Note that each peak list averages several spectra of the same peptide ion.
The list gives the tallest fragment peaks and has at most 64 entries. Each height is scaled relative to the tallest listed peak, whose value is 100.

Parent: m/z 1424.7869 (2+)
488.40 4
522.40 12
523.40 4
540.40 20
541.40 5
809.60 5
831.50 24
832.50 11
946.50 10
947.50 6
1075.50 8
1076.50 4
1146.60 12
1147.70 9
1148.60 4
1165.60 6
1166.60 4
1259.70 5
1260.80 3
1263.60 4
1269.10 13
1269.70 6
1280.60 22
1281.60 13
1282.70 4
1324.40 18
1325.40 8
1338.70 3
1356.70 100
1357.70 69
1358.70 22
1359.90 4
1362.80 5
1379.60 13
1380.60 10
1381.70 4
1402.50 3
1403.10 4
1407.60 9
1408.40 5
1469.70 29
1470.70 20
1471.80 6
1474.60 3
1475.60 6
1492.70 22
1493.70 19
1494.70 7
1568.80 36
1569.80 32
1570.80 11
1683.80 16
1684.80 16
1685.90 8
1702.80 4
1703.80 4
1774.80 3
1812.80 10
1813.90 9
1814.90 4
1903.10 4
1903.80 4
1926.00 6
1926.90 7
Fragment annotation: {"y4": 488.40, "y7": 831.50, "y8": 946.50, "y9": 1075.50, "y10": 1146.60, "y11": 1259.70, "y12": 1356.70, "y13": 1469.70, "y14": 1568.80, "y15": 1683.80, "y16": 1812.80, "y17": 1926.00, "y23++": 1269.10, "b5": 540.40, "b8": 809.60, "b11": 1165.60, "b12": 1280.60, "b13": 1379.60, "b14": 1492.70, "b16": 1702.80, "b18": 1903.10, "y12-H2O": 1338.70, "b5-H2O": 522.40, "b12-NH3": 1263.60, "b13-NH3": 1362.80, "b14-H2O": 1474.60, "b14-NH3": 1475.60, "b5 13C": 541.40, "y7 13C": 832.50, "y8 13C": 947.50, "y9 13C": 1076.50, "b11 13C": 1166.60, "y11 13C": 1260.80, "b12 13C": 1281.60, "y12 13C": 1357.70, "b13 13C": 1380.60, "y13 13C": 1470.70, "b14 13C": 1493.70, "y14 13C": 1569.80, "b16 13C": 1703.80, "y16 13C": 1813.90, "y17 13C": 1926.90}
Proposed peptides: {"LAQKVPTANLEDVLPLAEDLTEILSR": "99%"}
Modified residues: none | Elemental formula: C126H214N32O42 | Explained intensity: 79% | Protein: Vitamin D-binding protein (Gc, P04276) | Protein's organism: Rattus norvegicus | Residues whose order the peaks leave open: L1-Q3, K4-V5, P6-A8, L20-E22, I23-R26

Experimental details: Species: Rattus norvegicus. The peptide ions were fragmented by CID. Fragment tolerance: 0.5 m/z.